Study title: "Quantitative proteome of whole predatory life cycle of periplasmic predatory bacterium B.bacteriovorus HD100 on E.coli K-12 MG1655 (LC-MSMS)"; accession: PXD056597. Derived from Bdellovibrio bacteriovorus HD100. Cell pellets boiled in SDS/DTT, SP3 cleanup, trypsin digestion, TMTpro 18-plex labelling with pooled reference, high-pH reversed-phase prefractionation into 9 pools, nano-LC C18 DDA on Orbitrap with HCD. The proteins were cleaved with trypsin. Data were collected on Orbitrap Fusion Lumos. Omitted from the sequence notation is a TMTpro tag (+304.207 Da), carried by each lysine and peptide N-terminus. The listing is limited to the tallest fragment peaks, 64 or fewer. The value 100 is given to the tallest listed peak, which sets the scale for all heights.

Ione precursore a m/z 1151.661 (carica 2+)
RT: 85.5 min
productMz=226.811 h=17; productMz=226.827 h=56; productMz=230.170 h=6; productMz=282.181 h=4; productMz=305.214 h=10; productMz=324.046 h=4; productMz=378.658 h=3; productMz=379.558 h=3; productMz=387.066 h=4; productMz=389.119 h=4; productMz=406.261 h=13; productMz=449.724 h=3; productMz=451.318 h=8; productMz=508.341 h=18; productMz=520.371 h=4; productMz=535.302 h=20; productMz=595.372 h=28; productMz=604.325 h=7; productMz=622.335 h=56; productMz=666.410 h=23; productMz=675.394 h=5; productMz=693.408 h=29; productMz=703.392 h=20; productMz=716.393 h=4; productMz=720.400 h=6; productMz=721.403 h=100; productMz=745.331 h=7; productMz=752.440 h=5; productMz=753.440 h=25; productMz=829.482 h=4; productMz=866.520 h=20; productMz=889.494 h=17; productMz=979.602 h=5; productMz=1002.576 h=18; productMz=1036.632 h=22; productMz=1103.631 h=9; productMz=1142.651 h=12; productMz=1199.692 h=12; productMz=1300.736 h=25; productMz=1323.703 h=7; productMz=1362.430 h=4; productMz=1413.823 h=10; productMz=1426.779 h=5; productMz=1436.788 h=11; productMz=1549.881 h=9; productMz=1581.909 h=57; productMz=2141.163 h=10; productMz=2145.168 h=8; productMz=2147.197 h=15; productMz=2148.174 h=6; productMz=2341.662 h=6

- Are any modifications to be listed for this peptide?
  No, none to report.

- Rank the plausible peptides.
  TESVPAITYGLLSASGK (99%)

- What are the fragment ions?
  {"721.403": "b4", "1581.909": "y13", "622.335": "b3", "693.408": "a4", "595.372": "y3", "753.440": "y5", "1300.736": "y10", "666.410": "y4", "1036.632": "y8", "535.302": "b2", "866.520": "y6", "703.392": "b4-H2O", "1002.576": "b7", "508.341": "y2", "889.494": "b6", "406.261": "b1", "1142.651": "p-H2O^2", "1199.692": "y9", "1436.788": "b11", "1413.823": "y11", "305.214": "cleaved tag", "1103.631": "b8", "1549.881": "b12", "451.318": "y1", "604.325": "b3-H2O", "1323.703": "b10", "979.602": "y7", "282.181": "int PAI"}

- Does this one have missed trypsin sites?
  None.

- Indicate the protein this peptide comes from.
  Uncharacterized protein (Bd2587, Q6MK27), residues 55 to 71.

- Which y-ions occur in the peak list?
  y1, y2, y3, y4, y5, y6, y7, y8, y9, y10, y11 and y13.